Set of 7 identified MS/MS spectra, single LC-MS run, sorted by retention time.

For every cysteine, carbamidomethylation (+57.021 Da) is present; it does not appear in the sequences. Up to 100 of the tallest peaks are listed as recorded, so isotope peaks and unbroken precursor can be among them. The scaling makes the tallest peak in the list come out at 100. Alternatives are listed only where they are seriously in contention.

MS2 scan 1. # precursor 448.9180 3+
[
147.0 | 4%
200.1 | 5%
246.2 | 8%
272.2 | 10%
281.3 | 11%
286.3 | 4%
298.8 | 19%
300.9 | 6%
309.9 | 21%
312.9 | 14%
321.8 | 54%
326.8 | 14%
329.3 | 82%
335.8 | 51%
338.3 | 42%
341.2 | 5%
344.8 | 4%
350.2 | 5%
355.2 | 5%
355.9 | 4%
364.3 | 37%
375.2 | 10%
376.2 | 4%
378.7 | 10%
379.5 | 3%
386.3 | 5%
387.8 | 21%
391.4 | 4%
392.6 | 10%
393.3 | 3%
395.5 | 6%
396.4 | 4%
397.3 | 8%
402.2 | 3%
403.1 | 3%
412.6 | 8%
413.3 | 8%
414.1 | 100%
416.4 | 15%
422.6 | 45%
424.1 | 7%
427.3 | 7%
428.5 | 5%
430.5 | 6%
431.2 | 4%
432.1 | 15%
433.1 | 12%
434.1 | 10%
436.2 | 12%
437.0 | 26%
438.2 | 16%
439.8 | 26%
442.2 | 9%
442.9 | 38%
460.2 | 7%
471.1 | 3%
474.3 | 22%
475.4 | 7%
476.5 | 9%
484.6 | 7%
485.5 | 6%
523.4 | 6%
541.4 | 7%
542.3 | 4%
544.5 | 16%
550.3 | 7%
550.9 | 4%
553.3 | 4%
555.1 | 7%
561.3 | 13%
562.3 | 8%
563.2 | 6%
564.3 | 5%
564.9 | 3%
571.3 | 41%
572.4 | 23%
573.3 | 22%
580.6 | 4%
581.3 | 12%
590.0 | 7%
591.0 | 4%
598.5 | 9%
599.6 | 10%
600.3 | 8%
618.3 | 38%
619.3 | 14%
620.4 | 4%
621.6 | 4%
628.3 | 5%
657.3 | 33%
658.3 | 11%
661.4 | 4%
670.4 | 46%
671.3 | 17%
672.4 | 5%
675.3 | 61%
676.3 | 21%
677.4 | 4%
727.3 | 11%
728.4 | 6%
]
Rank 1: AKIEEVGGSVEVK
Confidence: 0.99
Chemical formula: C58H101N15O21; Precursor error: +1.9 ppm; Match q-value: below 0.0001; Neutral mass: 1343.732 Da
Identified fragments: 147.0: y1+, 246.2: y2+, 375.2: y3+, 474.3: y4+, 561.3: y5+, 281.3: y5++, 618.3: y6+, 309.9: y6++, 675.3: y7+, 338.3: y7++, 387.8: y8++, 200.1: b2+, 571.3: b5+, 670.4: b6+, 335.8: b6++, 727.3: b7+, 364.3: b7++, 392.6: b8++, 436.2: b9++, 553.3: b5-H2O+, 326.8: b6-H2O++, 442.9: precursor-H2O+++, 376.2: y3+ iso1, 475.4: y4+ iso1, 619.3: y6+ iso1, 671.3: b6+ iso1, 676.3: y7+ iso1, 728.4: b7+ iso1

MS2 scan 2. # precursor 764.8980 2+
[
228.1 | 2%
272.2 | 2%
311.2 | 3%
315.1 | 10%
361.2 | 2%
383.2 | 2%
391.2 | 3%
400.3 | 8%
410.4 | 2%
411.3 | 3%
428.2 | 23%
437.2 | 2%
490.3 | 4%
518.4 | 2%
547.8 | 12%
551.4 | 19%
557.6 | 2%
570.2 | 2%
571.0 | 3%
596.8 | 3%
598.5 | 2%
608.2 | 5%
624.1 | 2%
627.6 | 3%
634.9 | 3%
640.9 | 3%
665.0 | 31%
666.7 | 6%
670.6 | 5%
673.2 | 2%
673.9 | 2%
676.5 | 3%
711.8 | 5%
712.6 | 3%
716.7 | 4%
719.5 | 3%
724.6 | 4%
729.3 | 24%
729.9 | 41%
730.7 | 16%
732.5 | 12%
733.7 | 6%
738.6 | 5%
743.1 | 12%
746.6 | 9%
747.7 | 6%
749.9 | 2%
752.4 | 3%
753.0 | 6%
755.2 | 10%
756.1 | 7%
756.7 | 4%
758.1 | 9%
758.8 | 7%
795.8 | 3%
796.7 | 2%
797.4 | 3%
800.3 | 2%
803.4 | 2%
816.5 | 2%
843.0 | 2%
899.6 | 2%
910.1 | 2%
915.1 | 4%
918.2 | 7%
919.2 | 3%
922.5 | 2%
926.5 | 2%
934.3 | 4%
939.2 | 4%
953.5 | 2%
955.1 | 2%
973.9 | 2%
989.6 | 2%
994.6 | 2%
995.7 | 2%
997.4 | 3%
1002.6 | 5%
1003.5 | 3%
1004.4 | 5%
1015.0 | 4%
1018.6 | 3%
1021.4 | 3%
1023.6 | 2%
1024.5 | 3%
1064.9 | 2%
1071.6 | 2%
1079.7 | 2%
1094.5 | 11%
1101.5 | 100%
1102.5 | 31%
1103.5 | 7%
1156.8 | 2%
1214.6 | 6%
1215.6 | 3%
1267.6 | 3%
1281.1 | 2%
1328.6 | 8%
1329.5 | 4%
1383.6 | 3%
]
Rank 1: TVNLPSNAEIEDVK
Confidence: 0.99
Chemical formula: C65H109N17O25; Precursor error: +2.2 ppm; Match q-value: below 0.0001; Neutral mass: 1527.781 Da
Identified fragments: 361.2: y3+, 490.3: y4+, 732.5: y6+, 803.4: y7+, 1004.4: y9+, 1101.5: y10+, 551.4: y10++, 1214.6: y11+, 1328.6: y12+, 665.0: y12++, 315.1: b3+, 428.2: b4+, 797.4: b8+, 926.5: b9+, 228.1: y2-H2O+, 1021.4: b10-H2O+, 400.3: a4+, 1102.5: y10+ iso1, 1215.6: y11+ iso1, 1329.5: y12+ iso1

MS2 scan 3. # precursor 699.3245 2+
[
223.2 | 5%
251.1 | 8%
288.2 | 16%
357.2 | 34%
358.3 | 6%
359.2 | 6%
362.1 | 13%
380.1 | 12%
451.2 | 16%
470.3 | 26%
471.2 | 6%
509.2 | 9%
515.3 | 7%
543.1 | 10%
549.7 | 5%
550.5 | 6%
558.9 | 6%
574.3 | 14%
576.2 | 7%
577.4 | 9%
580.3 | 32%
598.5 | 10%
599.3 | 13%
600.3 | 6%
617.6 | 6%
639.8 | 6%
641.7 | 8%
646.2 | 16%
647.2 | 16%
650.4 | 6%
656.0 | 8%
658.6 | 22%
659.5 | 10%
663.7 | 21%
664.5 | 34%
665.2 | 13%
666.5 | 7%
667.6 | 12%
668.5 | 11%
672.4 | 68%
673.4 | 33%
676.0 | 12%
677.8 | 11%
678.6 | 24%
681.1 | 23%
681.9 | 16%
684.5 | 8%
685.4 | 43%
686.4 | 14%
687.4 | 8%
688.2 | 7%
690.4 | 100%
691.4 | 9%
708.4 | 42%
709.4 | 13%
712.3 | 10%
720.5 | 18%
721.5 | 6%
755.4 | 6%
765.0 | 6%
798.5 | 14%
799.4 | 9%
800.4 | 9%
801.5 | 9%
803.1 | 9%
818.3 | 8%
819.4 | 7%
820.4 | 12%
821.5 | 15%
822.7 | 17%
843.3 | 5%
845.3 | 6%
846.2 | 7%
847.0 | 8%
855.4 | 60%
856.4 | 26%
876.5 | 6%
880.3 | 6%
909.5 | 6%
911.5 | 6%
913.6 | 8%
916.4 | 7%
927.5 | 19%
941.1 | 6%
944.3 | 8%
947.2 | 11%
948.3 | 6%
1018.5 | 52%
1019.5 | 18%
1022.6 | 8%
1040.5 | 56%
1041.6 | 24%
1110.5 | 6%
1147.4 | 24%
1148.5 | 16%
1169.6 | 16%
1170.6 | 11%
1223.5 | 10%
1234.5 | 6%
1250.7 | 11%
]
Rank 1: YSEYFQEYLR
Confidence: 0.99
Chemical formula: C66H88N14O20; Precursor error: +3.2 ppm; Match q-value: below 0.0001; Neutral mass: 1396.634 Da
Identified fragments: 288.2: y2+, 451.2: y3+, 580.3: y4+, 708.4: y5+, 855.4: y6+, 1018.5: y7+, 1147.4: y8+, 574.3: y8++, 1234.5: y9+, 251.1: b2+, 380.1: b3+, 543.1: b4+, 818.3: b6+, 1110.5: b8+, 1223.5: b9+, 362.1: b3-H2O+, 800.4: b6-H2O+, 223.2: a2+, 515.3: a4+, 690.4: precursor-H2O++, 709.4: y5+ iso1, 856.4: y6+ iso1, 1019.5: y7+ iso1, 1148.5: y8+ iso1

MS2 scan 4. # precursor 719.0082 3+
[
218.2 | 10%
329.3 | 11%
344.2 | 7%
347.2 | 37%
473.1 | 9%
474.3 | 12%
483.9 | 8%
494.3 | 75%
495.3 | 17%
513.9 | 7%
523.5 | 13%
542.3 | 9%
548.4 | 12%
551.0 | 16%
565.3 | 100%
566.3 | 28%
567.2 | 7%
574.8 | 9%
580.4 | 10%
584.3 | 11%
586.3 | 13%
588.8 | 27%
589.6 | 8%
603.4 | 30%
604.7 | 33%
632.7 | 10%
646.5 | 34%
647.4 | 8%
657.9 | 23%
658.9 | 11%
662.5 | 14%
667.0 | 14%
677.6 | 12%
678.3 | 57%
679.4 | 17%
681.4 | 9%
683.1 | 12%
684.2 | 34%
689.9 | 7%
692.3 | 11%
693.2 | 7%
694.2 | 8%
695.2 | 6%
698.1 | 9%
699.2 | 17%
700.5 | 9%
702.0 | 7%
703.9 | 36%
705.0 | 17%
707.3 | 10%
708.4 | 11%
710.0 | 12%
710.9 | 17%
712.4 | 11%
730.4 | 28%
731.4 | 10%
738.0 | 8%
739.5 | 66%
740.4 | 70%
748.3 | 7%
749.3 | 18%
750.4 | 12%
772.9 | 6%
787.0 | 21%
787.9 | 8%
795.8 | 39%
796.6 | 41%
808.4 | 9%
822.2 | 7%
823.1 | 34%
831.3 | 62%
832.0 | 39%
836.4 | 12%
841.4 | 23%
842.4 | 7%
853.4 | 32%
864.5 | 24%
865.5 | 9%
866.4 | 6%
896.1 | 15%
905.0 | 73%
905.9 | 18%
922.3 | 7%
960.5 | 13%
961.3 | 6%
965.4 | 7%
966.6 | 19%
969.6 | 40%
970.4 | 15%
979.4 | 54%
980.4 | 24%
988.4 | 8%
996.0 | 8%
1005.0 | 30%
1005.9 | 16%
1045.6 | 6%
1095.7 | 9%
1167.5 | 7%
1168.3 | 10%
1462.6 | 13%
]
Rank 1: KAINDGLEM(+15.99)GMDDAIAFEAK
Confidence: 0.99
Chemical formula: C91H147N23O33S2; Precursor error: +2.5 ppm; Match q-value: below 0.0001; Neutral mass: 2154.003 Da
Identified fragments: 218.2: y2+, 347.2: y3+, 494.3: y4+, 565.3: y5+, 678.3: y6+, 749.3: y7+, 864.5: y8+, 979.4: y9+, 1167.5: y11+, 584.3: y11++, 657.9: y12++, 542.3: b5+, 712.4: b7+, 841.4: b8+, 988.4: b9+, 1045.6: b10+, 523.5: b10++, 588.8: b11++, 646.5: b12++, 703.9: b13++, 739.5: b14++, 795.8: b15++, 831.3: b16++, 905.0: b17++, 969.6: b18++, 1005.0: b19++, 730.4: b14-H2O++, 787.0: b15-H2O++, 896.1: b17-H2O++, 996.0: b19-H2O++, 960.5: b18-H2O++ or a9+, 495.3: y4+ iso1, 566.3: y5+ iso1, 679.4: y6+ iso1, 842.4: b8+ iso1, 865.5: y8+ iso1, 980.4: y9+ iso1

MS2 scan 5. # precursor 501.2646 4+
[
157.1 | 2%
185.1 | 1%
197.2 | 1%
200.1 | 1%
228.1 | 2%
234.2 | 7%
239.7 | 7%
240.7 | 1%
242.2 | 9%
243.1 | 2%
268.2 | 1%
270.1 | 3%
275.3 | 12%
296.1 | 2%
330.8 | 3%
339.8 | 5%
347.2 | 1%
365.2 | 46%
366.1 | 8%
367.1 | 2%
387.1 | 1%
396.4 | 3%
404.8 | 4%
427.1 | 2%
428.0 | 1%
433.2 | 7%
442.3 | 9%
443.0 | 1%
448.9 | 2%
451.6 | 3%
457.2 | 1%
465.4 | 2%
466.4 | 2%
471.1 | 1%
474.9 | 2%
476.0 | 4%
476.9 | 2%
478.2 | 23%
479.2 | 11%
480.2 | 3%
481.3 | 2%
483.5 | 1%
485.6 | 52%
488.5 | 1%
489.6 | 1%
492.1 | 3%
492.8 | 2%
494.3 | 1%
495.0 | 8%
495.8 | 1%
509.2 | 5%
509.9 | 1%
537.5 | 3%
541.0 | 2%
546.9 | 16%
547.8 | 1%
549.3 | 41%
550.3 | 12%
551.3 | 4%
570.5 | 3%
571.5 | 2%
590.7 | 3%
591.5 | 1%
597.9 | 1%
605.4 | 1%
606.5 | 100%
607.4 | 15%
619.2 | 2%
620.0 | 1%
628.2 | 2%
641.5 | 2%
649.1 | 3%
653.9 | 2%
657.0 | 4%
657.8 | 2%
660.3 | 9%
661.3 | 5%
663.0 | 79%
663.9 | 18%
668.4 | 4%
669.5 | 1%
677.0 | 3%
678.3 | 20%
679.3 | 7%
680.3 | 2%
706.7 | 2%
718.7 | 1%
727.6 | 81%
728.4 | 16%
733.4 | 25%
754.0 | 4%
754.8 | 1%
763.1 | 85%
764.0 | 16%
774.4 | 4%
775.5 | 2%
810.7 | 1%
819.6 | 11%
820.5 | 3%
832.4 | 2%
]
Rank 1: LKEINEHFEALEAIMSK
Confidence: 0.99
Chemical formula: C89H144N22O28S; Precursor error: +2.6 ppm; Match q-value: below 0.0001; Neutral mass: 2001.029 Da
Identified fragments: 234.2: y2+, 365.2: y3+, 478.2: y4+, 239.7: y4++, 549.3: y5+, 275.3: y5++, 678.3: y6+, 242.2: b2+, 606.5: b10++, 663.0: b11++, 442.3: b11+++, 727.6: b12++, 485.6: b12+++, 763.1: b13++, 819.6: b14++, 546.9: b14+++, 660.3: y6-H2O+, 774.4: y7-NH3+, 466.4: b4-H2O+, 366.1: y3+ iso1, 550.3: y5+ iso1, 679.3: y6+ iso1, 775.5: y7-NH3+ iso1

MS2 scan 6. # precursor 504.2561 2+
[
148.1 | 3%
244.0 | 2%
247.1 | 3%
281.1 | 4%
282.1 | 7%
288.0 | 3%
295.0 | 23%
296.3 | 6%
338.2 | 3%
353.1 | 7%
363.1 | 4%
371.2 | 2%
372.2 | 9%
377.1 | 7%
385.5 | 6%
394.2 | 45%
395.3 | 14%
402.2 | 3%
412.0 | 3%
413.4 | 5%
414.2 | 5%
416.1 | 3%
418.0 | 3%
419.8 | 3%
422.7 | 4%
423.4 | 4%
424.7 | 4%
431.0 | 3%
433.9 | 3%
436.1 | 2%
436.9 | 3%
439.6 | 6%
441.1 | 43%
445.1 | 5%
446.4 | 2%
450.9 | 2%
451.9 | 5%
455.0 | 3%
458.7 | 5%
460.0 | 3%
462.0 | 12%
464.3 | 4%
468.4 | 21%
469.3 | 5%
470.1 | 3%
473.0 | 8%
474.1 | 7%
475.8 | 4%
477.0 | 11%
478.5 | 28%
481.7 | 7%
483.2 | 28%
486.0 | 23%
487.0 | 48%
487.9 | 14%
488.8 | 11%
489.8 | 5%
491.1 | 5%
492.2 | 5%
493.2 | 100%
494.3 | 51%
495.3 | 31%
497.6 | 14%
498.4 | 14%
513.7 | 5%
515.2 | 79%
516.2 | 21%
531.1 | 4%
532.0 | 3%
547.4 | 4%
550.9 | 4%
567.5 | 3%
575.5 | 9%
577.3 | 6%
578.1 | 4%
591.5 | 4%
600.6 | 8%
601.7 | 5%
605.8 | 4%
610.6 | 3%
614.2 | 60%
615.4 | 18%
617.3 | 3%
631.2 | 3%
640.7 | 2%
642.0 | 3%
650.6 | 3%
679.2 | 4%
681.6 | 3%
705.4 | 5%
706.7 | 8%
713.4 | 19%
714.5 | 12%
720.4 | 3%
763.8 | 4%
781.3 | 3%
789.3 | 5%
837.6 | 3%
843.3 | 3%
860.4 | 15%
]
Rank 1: NSEAIVVFE
Confidence: 0.90
Chemical formula: C45H70N10O16; Precursor error: +0.5 ppm; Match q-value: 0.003; Neutral mass: 1006.498 Da
Identified fragments: 148.1: y1+, 295.0: y2+, 394.2: y3+, 493.2: y4+, 402.2: b4+, 515.2: b5+, 614.2: b6+, 713.4: b7+, 860.4: b8+, 395.3: y3+ iso1, 516.2: b5+ iso1, 615.4: b6+ iso1

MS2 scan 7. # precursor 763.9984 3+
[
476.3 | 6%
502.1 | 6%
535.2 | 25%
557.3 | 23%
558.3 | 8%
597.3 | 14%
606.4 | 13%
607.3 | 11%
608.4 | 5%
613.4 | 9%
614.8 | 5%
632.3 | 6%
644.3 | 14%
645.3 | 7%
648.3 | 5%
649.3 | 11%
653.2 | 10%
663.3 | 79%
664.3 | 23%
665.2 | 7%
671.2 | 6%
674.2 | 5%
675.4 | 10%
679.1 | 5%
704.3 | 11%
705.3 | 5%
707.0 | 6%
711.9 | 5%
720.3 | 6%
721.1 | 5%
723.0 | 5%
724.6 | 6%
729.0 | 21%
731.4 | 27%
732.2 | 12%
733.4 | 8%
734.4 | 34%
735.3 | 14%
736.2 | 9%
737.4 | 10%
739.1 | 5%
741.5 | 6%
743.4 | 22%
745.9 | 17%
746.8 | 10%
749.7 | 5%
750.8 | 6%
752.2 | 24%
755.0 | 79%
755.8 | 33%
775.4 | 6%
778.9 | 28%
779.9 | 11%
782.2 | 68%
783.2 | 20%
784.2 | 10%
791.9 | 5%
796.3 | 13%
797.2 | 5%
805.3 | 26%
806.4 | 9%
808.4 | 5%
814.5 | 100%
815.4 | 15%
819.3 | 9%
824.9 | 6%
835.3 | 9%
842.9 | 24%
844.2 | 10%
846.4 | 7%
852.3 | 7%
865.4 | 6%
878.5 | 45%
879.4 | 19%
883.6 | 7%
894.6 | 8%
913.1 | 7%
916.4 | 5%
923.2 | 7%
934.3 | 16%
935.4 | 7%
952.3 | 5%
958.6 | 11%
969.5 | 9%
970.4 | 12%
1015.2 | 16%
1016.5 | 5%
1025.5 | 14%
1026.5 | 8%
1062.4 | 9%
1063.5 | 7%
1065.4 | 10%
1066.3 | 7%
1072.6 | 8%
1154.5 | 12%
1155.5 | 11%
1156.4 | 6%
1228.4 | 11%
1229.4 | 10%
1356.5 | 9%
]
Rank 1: FFDDQEPWYQEAAGACLDK
Confidence: 0.99
Chemical formula: C103H140N24O34S; Precursor error: +2.1 ppm; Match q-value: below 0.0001; Neutral mass: 2288.973 Da
Identified fragments: 535.2: y4+, 663.3: y6+, 734.4: y7+, 805.3: y8+, 934.3: y9+, 1062.4: y10+, 613.4: y11++, 755.0: y13++, 819.3: y14++, 883.6: y15++, 653.2: b5+, 782.2: b6+, 1065.4: b8+, 1228.4: b9+, 614.8: b9++, 1356.5: b10+, 743.4: b11++, 778.9: b12++, 814.5: b13++, 842.9: b14++, 878.5: b15++, 958.6: b16++, 1015.2: b17++, 916.4: y9-H2O+, 664.3: y6+ iso1, 735.3: y7+ iso1, 783.2: b6+ iso1, 806.4: y8+ iso1, 935.4: y9+ iso1, 1063.5: y10+ iso1, 1066.3: b8+ iso1, 1229.4: b9+ iso1

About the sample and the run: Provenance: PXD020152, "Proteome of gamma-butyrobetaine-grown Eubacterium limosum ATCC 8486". The sample originates from Eubacterium limosum. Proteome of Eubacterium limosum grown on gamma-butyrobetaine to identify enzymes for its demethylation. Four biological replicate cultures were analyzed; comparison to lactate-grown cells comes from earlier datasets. Cells lysed (RIPA, urea/thiourea), TCA precipitated, reduced, alkylated, trypsin digested; online 2D LC (high-pH C18 in 8 fractions, then low-pH C18) on Orbitrap Fusion, data-dependent MS/MS. Recorded for this sample: strain: ATCC 8486; genome: CP019962.1; material: cells; treatment: gamma-butyrobetaine as growth substrate; dose: 50 mM; medium: defined anaerobic low salt medium. Protease used: trypsin. Acquisition instrument: Orbitrap Fusion. Fragment tolerance: 0.5 m/z.